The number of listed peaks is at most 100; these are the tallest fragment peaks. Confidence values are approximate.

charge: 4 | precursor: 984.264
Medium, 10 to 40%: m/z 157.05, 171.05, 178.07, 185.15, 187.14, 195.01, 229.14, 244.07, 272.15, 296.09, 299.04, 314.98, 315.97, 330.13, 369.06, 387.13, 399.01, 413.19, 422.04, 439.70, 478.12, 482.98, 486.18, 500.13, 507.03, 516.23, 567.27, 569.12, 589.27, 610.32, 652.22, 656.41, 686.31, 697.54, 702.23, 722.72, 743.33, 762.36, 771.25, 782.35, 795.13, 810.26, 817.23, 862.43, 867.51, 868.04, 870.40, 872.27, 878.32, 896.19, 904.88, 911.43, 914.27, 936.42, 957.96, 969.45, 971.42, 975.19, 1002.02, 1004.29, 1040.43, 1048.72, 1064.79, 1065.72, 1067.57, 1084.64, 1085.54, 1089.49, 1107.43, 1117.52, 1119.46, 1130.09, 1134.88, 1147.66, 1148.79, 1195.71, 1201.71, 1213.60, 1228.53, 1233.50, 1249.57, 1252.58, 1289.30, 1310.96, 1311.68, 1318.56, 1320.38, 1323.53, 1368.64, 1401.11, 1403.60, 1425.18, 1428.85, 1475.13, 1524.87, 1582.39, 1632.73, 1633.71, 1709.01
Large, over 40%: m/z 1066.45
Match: AISNNEADAVTLDGGLVYEAGLKPNNLKPVVAE(-h2o)FHGTK
Reliability: 80%
Next best: AISNNEADAVTLDGGLVYEAGLKPNNLKPVVAEFHGT(-h2o)K, probability 5%; other, probability 15%
The site of the modification is ambiguous.
Observed mass: 3933.027 Da
Assigned peaks (best match):
* 1066.45 = y10
* 1368.64 = y26^2+
* 1475.13 = y28^2+
* 1310.96 = y25^2+
* 157.05 = a2
* 1147.66 = y21^2+
* 1067.57 = y10 iso1
* 369.06 = b4-17
* 185.15 = b2
* 1632.73 = y15
* 1633.71 = y15 iso1
* 244.07 = a3
* 500.13 = b5
* 969.45 = y9
* 870.40 = y8
* 272.15 = b3
* 771.25 = y7
* 1524.87 = y29^2+
* 1582.39 = b31^2+
* 589.27 = y5

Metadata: Cleavage enzyme: trypsin. Which fragmentation method? HCD. Fragment masses are of low resolution, good to about 0.5 m/z.